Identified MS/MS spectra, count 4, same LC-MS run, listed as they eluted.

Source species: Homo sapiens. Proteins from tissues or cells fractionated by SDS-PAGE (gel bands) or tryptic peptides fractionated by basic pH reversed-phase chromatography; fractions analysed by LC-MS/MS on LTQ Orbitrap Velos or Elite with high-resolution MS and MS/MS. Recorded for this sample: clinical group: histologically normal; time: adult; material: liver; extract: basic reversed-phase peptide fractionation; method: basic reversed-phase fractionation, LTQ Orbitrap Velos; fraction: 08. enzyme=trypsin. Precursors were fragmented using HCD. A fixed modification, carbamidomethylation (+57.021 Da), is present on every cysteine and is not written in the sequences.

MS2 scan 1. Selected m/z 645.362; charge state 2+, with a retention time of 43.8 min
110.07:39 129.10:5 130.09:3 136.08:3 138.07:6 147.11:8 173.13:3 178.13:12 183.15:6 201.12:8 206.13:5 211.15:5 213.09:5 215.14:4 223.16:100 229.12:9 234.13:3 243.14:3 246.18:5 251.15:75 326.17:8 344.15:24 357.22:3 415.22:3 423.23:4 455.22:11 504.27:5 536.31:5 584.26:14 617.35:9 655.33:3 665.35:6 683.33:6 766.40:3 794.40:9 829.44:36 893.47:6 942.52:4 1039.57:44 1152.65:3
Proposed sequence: HLPLPDLQ[Deamidated]EVK (high)
Taxon: Homo sapiens
Ion assignments: y1 = 147.11 | y2 = 246.18 | y4 = 504.27 | y5 = 617.35 | y7 = 829.44 | y7++ = 415.22 | y8 = 942.52 | y9 = 1039.57 | y10 = 1152.65 | b2 = 251.15 | y1-H2O = 129.10 | y1-NH3 = 130.09 | y3-H2O = 357.22 | a2 = 223.16 | int(LP-CO) = 183.15 | int(DL-CO) = 201.12 | int(LP) = 211.15 | int(PD) = 213.09 | int(LQ[Deamidated]-CO) = 215.14 | int(DL) = 229.12 | int(LQ[Deamidated]) = 243.14 | int(LPD) = 326.17 | int(PLPD) = 423.23 | int(PDLQ[Deamidated]) = 455.22 | int(PLPDL) = 536.31 | int(PDLQ[Deamidated]E) = 584.26 | int(PLPDLQ[Deamidated]) = 665.35 | int(PDLQ[Deamidated]EV) = 683.33 | imm(H) = 110.07

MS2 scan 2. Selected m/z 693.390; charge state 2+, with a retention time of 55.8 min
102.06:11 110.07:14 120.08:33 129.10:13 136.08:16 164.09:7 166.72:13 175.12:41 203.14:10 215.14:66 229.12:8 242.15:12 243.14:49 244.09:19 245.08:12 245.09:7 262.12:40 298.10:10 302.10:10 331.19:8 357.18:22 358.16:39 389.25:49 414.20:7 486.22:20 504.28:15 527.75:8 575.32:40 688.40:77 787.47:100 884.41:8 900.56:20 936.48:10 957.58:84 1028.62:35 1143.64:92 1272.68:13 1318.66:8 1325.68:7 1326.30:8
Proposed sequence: IQ[Deamidated]DAGLVLADTLR (high)
Taxon: Homo sapiens
Ion assignments: y1 = 175.12 | y3 = 389.25 | y4 = 504.28 | y5 = 575.32 | y6 = 688.40 | y7 = 787.47 | y8 = 900.56 | y9 = 957.58 | y10 = 1028.62 | y11 = 1143.64 | y12 = 1272.68 | b2 = 243.14 | b3 = 358.16 | b5 = 486.22 | a2 = 215.14 | int(AGL) = 242.15 | int(DAG) = 244.09 | int(Q[Deamidated]D) = 245.08 | int(DAGL) = 357.18

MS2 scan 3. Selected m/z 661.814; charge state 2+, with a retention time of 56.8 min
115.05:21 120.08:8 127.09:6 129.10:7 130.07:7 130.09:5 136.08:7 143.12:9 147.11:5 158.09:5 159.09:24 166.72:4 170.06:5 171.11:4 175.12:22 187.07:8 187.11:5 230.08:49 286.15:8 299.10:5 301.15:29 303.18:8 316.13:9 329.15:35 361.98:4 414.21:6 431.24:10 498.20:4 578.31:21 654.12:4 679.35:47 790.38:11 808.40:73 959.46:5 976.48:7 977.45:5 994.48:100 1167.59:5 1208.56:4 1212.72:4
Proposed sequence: [Carbamyl]-ADVWETFQQR (high)
Taxon: Homo sapiens
Ion assignments: y1 = 175.12 | y2 = 303.18 | y3 = 431.24 | y4 = 578.31 | y5 = 679.35 | y6 = 808.40 | y7 = 994.48 | b1 = 115.05 | b2 = 230.08 | b3 = 329.15 | y1-NH3 = 158.09 | y2-NH3 = 286.15 | y3-NH3 = 414.21 | y6-H2O = 790.38 | y7-H2O = 976.48 | y7-NH3 = 977.45 | a3 = 301.15 | int(WE) = 316.13 | imm(F) = 120.08 | imm(W) = 159.09

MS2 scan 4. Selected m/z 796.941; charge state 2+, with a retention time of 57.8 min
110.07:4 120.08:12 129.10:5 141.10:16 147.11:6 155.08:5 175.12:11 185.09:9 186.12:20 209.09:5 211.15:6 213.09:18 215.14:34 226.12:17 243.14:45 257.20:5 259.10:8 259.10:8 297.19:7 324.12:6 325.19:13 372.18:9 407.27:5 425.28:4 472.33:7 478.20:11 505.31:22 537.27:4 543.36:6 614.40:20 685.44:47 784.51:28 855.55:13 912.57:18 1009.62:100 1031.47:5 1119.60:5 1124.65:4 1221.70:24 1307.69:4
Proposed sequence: LEQ[Deamidated]PDPGAVAAAAILR (high)
Taxon: Homo sapiens
Ion assignments: y1 = 175.12 | y4 = 472.33 | y5 = 543.36 | y6 = 614.40 | y7 = 685.44 | y8 = 784.51 | y9 = 855.55 | y10 = 912.57 | y11 = 1009.62 | y11++ = 505.31 | y12 = 1124.65 | y13 = 1221.70 | b2 = 243.14 | b3 = 372.18 | a2 = 215.14 | int(PG) = 155.08 | int(PD-CO) = 185.09 | int(PD) = 213.09 | int(PGA) = 226.12 | int(EQ[Deamidated]) = 259.10 | int(PGAV) = 325.19 | int(PDPGAV) = 537.27